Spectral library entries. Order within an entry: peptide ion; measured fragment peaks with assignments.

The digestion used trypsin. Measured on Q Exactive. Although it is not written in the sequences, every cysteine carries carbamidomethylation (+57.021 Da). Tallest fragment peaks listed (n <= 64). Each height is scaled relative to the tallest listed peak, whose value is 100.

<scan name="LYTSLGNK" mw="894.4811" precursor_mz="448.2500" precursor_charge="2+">
<masses>917.384 721.047 619.340 526.624 450.182 443.812 363.023 362.028 360.029 359.030 318.179 261.158 249.159 226.042 169.052 167.055 155.992 149.045 149.024 147.113 136.076 129.102 127.446 111.999</masses>
<heights>6 100 9 5 6 7 5 86 25 7 7 5 24 5 7 23 4 4 50 6 87 15 4 4</heights>
<annotation>"" "" "y6" "" "" "" "" "" "" "" "y3" "y2" "a2" "" "" "" "" "" "" "y1" "Y immonium" "y1-H2O" "" ""</annotation>
</scan>
Certainty: 98%

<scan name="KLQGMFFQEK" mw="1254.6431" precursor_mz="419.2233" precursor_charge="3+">
<masses>722.412 707.424 698.355 558.309 551.284 541.280 516.247 513.285 482.311 470.313 427.268 423.203 410.244 409.250 405.177 404.214 387.188 386.204 382.247 370.248 369.251 368.195 352.237 335.147 317.129 314.173 310.177 299.209 299.173 295.143 276.161 276.135 269.162 267.150 259.109 258.146 258.109 243.134 242.187 242.151 241.082 240.135 240.098 224.176 214.192 212.104 207.100 205.102 197.165 195.113 186.088 175.119 165.103 157.134 149.024 147.113 141.102 136.076 130.087 129.103 129.066 120.081 113.072 101.070</masses>
<heights>2 1 6 6 14 1 2 3 2 2 11 2 4 3 2 4 13 7 4 2 5 2 2 2 5 2 5 2 3 2 6 4 4 5 2 10 4 3 3 2 2 3 4 2 2 4 15 8 2 2 5 2 5 6 4 10 3 5 7 16 1 100 2 6</heights>
<annotation>"" "" "y5" "b5" "y4" "b5-NH3" "" "" "" "" "b4" "internal FFQ" "b4-NH3" "" "internal FQE" "y3" "y3-NH3" "y3-H2O" "" "b3" "" "" "b3-H2O" "" "internal QGM" "" "" "" "internal LQG" "internal FF" "" "internal FQ" "" "internal FF-CO" "" "y2-H2O" "internal QE" "" "b2" "internal LQ" "" "" "internal QE-H2O" "b2-H2O" "a2" "" "" "" "" "" "internal QG" "" "" "" "" "y1" "" "" "y1-NH3" "y1-H2O" "" "F immonium" "" "Q immonium"</annotation>
</scan>
Certainty: 99%

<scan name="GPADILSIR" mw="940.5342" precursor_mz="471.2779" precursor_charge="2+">
<masses>787.470 736.653 716.434 656.410 628.730 615.083 601.403 488.320 443.723 426.233 375.237 358.208 341.148 336.130 315.177 300.156 288.202 284.198 284.124 283.146 275.735 271.177 265.093 261.161 260.197 258.145 254.149 233.165 229.118 227.176 226.118 217.083 208.108 207.098 203.103 201.124 199.181 198.125 195.151 189.124 187.072 175.120 173.129 171.113 170.059 169.097 165.102 159.092 159.077 157.134 155.082 147.113 143.118 141.103 141.066 136.076 130.087 130.065 129.103 127.087 120.081 112.087 110.072 103.055</masses>
<heights>82 4 69 4 3 3 70 52 5 3 21 6 17 4 15 6 5 20 17 7 3 10 5 5 3 3 3 5 5 9 14 4 4 7 15 20 16 2 3 3 3 49 9 21 2 8 5 9 3 4 70 21 22 17 4 45 19 5 23 100 88 4 27 4</heights>
<annotation>"y7" "" "y6" "" "" "" "y5" "y4" "" "" "y3" "y3-NH3" "b4" "" "" "internal ADI" "y2" "" "internal PAD" "" "" "y2-NH3" "" "" "" "" "" "" "internal DI" "internal IL" "b3" "" "b3-H2O" "" "" "internal LS" "internal IL-CO" "a3" "" "" "internal AD" "y1" "internal LS-CO" "" "" "internal PA" "" "" "internal AD-CO" "" "b2" "" "" "internal PA-CO" "" "" "" "" "" "a2" "" "R-NH3 immonium" "" ""</annotation>
</scan>
Certainty: 99%

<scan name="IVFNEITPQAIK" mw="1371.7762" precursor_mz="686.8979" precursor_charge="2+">
<masses>1161.625 1160.641 1014.554 1013.570 899.518 897.453 770.479 741.369 657.395 653.328 640.323 556.348 511.294 493.279 468.267 459.226 441.214 433.189 429.250 410.241 398.204 391.162 382.247 374.136 361.189 357.178 341.147 331.235 317.176 297.157 262.119 260.198 249.124 247.144 244.093 234.124 226.119 226.083 221.129 219.150 216.099 215.139 213.160 203.103 197.128 187.145 187.108 186.088 185.166 175.119 169.061 159.113 157.134 155.082 147.113 136.076 133.061 130.087 129.103 129.066 120.081 115.087 110.072 101.071</masses>
<heights>9 11 6 13 17 4 25 8 44 6 5 96 9 4 7 11 6 14 4 22 16 22 12 7 4 8 6 17 5 49 29 5 6 6 18 6 27 5 14 7 5 7 49 4 5 10 4 5 95 7 4 5 5 4 21 19 4 10 24 7 100 6 10 8</heights>
<annotation>"" "y10" "" "y9" "y8" "" "y7" "" "y6" "" "" "y5" "" "" "" "" "" "" "" "internal PQAI" "internal TPQA" "internal FNE" "" "" "internal VFN" "internal NEI" "" "y3" "" "internal PQA" "internal FN" "y2" "" "internal VF" "internal NE" "internal FN-CO" "internal PQ" "internal NE-H2O" "" "internal VF-CO" "internal NE-CO" "internal IT" "b2" "" "internal IT-H2O" "internal IT-CO" "" "" "a2" "" "" "" "" "" "y1" "" "" "y1-NH3" "y1-H2O" "" "F immonium" "" "" "Q immonium"</annotation>
</scan>
Certainty: 99%